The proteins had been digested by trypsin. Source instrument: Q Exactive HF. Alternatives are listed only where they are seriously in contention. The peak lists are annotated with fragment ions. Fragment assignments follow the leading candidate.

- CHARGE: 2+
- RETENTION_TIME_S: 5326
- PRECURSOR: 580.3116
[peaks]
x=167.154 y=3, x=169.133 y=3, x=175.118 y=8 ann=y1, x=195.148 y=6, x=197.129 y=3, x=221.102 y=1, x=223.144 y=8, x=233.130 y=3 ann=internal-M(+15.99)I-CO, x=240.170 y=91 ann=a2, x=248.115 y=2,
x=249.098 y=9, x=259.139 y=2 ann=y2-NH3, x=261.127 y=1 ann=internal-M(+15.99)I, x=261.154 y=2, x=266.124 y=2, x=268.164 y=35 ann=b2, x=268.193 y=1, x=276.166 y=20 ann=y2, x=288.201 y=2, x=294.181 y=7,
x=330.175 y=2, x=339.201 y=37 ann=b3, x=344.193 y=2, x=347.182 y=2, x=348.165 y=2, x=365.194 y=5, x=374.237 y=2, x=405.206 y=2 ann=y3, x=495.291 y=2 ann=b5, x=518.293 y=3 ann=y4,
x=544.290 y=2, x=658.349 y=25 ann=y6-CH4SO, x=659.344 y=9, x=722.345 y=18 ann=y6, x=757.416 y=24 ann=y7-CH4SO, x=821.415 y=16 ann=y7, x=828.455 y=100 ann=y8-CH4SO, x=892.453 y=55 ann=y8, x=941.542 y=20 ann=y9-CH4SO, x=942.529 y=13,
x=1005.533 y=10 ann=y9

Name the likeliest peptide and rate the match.
(+57.02)-PIAVGM(+15.99)IETR
Est. probability: 90%